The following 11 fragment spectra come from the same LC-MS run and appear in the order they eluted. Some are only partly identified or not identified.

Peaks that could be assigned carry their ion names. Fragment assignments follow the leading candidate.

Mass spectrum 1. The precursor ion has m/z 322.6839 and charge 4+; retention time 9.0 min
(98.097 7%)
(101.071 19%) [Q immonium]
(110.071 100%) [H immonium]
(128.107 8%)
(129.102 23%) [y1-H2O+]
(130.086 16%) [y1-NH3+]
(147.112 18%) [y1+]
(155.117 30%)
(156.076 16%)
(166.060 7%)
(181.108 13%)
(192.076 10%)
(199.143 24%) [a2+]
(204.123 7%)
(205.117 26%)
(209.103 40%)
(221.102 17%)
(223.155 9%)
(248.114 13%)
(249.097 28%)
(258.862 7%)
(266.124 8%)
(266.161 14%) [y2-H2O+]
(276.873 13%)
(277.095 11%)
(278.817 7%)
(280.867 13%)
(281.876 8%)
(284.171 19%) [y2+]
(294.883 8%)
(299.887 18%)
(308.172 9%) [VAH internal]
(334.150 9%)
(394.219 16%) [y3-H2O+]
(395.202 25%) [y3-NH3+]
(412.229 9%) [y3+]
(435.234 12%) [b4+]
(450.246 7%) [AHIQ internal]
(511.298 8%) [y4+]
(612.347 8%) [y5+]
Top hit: [Delta:H(2)C(2)]-TVAHIQTVQHK
ID confidence: 0.85
Could also be: anything else [0.15]
Intensity explained: 50%; Bonds covered: 6 of 10; From protein: Long-chain specific acyl-CoA dehydrogenase, mitochondrial (Acadl, P51174); Location: 323-333; Taxon: Mus musculus; Residues whose order the peaks leave open: T1-H4, I5-Q6

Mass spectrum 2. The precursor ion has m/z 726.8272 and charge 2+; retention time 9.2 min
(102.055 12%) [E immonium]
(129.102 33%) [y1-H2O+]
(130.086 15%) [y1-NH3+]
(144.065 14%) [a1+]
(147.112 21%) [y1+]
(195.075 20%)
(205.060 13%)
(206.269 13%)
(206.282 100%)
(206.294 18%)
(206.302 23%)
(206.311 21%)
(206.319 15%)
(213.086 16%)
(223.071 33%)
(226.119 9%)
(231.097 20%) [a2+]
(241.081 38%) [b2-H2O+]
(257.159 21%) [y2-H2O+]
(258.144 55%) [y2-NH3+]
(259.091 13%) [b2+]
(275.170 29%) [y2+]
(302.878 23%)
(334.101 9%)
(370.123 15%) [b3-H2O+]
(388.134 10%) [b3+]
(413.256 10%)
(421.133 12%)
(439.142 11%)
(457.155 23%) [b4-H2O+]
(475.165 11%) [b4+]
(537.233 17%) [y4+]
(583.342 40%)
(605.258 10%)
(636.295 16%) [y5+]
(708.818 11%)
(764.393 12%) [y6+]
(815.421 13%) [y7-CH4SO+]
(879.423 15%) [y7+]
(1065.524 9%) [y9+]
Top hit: [Acetyl]-ESESVDKVM[Oxidation]DQK
ID confidence: 0.90
Intensity explained: 50%; Bonds covered: 9 of 11; From protein: Heterogeneous nuclear ribonucleoprotein D0 (Hnrnpd, Q60668); Location: 147-158; Taxon: Mus musculus; Residues whose order the peaks leave open: E1-S2, M9-D10

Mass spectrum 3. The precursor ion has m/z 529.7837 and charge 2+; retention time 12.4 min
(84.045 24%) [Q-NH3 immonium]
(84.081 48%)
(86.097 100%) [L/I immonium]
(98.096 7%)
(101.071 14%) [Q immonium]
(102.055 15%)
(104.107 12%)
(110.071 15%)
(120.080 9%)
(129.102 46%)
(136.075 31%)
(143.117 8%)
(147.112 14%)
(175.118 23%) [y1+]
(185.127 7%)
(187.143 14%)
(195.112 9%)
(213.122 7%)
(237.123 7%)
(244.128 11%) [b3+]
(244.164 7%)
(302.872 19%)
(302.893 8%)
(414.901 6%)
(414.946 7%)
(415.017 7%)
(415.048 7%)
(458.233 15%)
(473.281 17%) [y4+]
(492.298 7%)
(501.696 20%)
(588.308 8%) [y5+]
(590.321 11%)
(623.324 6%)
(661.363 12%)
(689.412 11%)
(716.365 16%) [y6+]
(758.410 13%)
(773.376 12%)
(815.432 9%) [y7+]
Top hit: SGVVQN[Deamidated]IGQR
ID confidence: 0.95
Intensity explained: 35%; Bonds covered: 5 of 9; From protein: Small ribosomal subunit protein uS5m (Mrps5, Q99N87); Location: 153-162; Taxon: Mus musculus; Residues whose order the peaks leave open: S1-V3, I7-Q9

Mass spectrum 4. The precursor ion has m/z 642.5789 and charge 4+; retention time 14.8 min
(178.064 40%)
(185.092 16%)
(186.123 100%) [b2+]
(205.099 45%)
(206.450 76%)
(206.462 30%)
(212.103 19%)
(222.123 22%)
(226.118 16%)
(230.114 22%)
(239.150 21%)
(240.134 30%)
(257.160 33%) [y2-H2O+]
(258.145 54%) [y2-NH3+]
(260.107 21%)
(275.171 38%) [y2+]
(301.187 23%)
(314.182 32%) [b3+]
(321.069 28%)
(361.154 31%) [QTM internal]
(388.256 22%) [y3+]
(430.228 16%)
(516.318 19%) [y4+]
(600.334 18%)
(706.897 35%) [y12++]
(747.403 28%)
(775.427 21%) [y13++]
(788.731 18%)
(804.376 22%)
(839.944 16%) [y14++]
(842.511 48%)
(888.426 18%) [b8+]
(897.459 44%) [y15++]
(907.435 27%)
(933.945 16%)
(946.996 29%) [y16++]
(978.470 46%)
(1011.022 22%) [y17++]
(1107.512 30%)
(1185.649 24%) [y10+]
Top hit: GKQTMQVDEHARPQTTLEQLQK with an M+1 precursor
ID confidence: 0.90
Intensity explained: 44%; Bonds covered: 12 of 21; From protein: 3-ketoacyl-CoA thiolase, mitochondrial (Acaa2, Q8BWT1); Location: 213-234; Taxon: Mus musculus; Residues whose order the peaks leave open: G1-K2, T4-M5, A11-R12, P13-E18, Q21-K22

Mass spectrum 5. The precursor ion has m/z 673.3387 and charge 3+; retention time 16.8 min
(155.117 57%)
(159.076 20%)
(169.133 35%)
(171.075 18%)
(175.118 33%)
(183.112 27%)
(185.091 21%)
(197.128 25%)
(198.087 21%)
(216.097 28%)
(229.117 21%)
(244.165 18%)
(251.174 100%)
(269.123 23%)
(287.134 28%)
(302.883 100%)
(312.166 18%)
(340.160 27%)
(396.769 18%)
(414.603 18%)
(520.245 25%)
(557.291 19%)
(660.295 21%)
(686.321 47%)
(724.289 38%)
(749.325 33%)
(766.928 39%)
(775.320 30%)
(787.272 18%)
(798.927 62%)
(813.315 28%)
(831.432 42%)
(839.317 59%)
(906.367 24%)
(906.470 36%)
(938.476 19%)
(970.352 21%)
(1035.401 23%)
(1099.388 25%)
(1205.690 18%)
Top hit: unknown

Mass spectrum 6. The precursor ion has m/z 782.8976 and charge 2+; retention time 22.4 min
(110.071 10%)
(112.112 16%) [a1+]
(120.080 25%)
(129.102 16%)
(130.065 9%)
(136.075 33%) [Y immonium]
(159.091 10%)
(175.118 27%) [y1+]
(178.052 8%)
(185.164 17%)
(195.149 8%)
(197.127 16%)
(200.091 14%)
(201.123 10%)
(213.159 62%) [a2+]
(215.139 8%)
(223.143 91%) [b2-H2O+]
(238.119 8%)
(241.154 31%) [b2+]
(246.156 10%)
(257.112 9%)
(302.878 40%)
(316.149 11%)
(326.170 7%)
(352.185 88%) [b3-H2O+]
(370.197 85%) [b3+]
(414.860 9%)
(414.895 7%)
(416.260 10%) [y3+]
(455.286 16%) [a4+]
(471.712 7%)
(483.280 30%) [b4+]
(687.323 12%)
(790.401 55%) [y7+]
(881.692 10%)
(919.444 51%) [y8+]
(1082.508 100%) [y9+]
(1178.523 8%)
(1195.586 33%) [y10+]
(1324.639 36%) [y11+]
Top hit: [Delta:H(2)C(2)]-ITEIYEGTSEIQR
ID confidence: 0.85
Could also be: anything else [0.15]
Intensity explained: 72%; Bonds covered: 7 of 12; From protein: Short-chain specific acyl-CoA dehydrogenase, mitochondrial (Acads, Q07417); Location: 387-399; Taxon: Mus musculus; Residues whose order the peaks leave open: I1-T2, G7-E10, I11-Q12

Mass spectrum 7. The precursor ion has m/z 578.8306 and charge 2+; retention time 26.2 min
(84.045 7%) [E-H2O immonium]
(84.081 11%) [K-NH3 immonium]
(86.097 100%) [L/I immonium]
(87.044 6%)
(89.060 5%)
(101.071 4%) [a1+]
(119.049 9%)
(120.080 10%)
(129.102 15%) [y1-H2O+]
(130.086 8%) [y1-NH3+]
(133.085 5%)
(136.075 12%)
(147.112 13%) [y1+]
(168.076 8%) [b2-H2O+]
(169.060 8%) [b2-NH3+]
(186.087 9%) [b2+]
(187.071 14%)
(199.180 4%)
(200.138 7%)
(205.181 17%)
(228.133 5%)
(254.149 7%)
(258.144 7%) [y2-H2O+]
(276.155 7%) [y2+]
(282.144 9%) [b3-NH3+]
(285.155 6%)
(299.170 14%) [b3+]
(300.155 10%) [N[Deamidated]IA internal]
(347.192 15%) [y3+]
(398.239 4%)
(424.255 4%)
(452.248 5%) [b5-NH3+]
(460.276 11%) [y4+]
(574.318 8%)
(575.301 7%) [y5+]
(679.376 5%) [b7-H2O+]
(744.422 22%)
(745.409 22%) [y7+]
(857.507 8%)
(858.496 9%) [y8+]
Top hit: QGLLGIN[Deamidated]IAEK
ID confidence: 0.65
Could also be: Q[Deamidated]GLLGINIAEK [0.30]
These differ only in where the modification sits.
From protein: Long-chain specific acyl-CoA dehydrogenase, mitochondrial (Acadl, P51174); Location: 96-106; Taxon: Mus musculus

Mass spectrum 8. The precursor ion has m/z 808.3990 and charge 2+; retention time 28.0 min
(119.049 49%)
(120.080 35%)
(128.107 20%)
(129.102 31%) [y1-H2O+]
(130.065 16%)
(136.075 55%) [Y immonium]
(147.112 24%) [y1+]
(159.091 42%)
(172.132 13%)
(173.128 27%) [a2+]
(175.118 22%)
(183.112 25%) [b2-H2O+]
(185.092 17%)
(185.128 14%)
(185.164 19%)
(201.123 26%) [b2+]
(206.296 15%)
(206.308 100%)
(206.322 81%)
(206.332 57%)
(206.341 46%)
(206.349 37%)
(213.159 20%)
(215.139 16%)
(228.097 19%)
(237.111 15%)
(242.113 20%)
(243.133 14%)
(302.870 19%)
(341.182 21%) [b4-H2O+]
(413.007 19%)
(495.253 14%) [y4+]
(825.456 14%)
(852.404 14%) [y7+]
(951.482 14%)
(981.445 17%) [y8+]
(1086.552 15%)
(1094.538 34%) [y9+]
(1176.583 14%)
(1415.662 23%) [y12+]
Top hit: VTSAYLQ[Deamidated]DIENAYK
ID confidence: 0.90
Intensity explained: 28%; Bonds covered: 6 of 13; From protein: NADH dehydrogenase [ubiquinone] 1 alpha subcomplex subunit 10, mitochondrial (Ndufa10, Q99LC3); Location: 229-242; Taxon: Mus musculus; Residues whose order the peaks leave open: V1-T2, S3-Y5, D8-E10, N11-Y13

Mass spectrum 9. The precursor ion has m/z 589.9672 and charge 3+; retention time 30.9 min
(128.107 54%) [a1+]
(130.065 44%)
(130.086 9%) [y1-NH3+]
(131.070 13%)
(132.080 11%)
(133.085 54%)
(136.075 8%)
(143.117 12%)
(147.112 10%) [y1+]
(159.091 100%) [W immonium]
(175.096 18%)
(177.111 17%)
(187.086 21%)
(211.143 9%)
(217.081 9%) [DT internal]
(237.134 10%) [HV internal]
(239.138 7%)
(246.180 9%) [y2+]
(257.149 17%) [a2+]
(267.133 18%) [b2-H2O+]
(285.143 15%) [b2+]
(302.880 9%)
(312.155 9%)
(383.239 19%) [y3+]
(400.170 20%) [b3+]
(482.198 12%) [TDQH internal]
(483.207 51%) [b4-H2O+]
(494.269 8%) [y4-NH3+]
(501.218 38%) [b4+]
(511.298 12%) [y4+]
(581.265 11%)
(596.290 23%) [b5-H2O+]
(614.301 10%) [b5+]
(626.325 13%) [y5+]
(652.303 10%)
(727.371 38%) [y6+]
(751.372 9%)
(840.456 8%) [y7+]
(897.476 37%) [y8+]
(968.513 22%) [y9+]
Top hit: [Acetyl]-LEDTLWAGLTDQHVK
ID confidence: 0.90
Intensity explained: 68%; Bonds covered: 13 of 14; From protein: 3-ketoacyl-CoA thiolase, mitochondrial (Acaa2, Q8BWT1); Location: 144-158; Taxon: Mus musculus; Residues whose order the peaks leave open: L1-E2

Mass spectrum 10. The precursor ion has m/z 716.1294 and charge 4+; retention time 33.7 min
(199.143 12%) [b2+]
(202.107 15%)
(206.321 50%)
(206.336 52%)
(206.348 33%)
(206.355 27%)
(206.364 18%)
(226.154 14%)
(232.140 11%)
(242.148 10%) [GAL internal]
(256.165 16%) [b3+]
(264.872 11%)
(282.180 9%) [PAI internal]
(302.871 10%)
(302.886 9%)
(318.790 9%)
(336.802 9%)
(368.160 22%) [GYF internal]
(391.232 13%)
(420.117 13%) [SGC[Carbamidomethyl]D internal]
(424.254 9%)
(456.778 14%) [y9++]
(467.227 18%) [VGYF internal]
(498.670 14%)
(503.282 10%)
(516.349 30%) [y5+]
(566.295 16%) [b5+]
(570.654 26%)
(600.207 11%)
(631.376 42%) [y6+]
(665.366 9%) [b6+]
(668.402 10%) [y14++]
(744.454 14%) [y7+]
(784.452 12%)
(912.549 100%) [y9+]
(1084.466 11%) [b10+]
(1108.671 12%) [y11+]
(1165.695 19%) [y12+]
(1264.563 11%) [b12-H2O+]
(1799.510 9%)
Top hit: VVGYFVSGC[Carbamidomethyl]DPTIMGIGPVPAIN[Deamidated]GALKK
ID confidence: 0.90
Intensity explained: 51%; Bonds covered: 12 of 27; From protein: 3-ketoacyl-CoA thiolase, mitochondrial (Acaa2, Q8BWT1); Location: 279-306; Taxon: Mus musculus; Residues whose order the peaks leave open: Y4-F5, S7-D10, P11-M14, G15-I16, P18-V19, P20-A21, G24-K28

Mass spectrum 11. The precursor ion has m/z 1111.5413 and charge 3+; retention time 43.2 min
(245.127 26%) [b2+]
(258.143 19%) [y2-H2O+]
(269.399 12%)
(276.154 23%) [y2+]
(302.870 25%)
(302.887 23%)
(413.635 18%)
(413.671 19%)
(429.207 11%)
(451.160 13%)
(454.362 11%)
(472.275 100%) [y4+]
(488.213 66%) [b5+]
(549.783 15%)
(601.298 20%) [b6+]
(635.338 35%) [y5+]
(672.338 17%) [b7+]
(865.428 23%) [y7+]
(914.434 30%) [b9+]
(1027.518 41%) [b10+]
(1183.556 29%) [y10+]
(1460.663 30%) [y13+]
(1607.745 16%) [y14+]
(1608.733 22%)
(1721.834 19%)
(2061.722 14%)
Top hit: [Delta:H(2)C(2)]-AFAGDIANQLATDAVQIFGGYGFNTEYPVEK
ID confidence: 0.40
Could also be: anything else [0.60]

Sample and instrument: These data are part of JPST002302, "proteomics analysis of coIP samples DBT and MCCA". Species: Mus musculus. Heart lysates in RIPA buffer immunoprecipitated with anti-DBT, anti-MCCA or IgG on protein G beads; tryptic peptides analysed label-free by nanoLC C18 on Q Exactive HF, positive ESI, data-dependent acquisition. Recorded for this sample: genotype: wild type; treatment: IgG control pull-down. Digestion of the proteins employed trypsin. Fragmented using HCD.